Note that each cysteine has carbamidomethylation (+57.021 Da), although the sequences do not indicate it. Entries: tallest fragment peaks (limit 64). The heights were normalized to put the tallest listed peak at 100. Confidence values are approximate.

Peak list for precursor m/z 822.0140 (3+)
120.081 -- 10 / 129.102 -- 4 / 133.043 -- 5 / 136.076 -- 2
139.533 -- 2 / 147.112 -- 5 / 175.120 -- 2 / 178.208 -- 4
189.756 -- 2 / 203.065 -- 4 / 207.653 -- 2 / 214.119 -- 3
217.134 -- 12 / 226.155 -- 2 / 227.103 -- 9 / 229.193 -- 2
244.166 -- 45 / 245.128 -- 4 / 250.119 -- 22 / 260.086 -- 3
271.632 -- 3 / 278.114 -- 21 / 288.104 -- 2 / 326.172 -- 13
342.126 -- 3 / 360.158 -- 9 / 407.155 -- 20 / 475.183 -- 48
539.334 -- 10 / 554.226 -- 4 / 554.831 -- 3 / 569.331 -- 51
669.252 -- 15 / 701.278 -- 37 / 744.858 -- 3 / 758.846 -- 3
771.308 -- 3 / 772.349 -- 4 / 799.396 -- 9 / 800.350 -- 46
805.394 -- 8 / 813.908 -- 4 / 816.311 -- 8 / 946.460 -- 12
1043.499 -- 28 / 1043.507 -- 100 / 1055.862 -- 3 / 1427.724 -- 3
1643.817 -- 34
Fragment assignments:
  120.081 Imm-F
  129.102 y(1)-H2O
  133.043 Imm-C(cam)
  136.076 Imm-Y
  147.112 y(1)
  203.065 internal-SD
  217.134 internal-PF-CO
  226.155 y(2)-H2O
  227.103 internal-PE
  244.166 y(2)
  245.128 internal-PF
  250.119 a(2)
  260.086 internal-GSD
  278.114 b(2)
  326.172 internal-PEV
  360.158 internal-PFD
  407.155 b(3)
  475.183 internal-PFDD
  554.226 b(4)
  569.331 y(5)
  669.252 b(5)
  701.278 internal-PFDDPE
  946.460 y(8)
  1043.507 y(9)
ID: NYEFDFGSDSCVPFDDPEVPK (99%)
Elemental formula: C110H150N24O39S
Precursor mass error: -0.4 ppm
Bonds covered: 9 of 20
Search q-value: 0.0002
Source protein: Platelet endothelial aggregation receptor 1-like (LOC113507719, A0A7E5X1W6)
Residues: 341-361
Organism: Trichoplusia ni
Residues the ladder does not order: N1-Y2, F6-V12, F14-D16, P17-V19

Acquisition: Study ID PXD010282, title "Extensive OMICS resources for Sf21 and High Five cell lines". Species in the dataset: Spodoptera frugiperda and Trichoplusia ni. Sample details: strain: High Five; material: cells; extract: tryptic peptides, high pH reversed-phase prefractionated; method: MaxQuant Andromeda peak list, HCD FTMS. Enzyme used for proteolysis: trypsin. These are deconvoluted peaks, so an ion of higher charge, the precursor included, can appear at its 1+ m/z.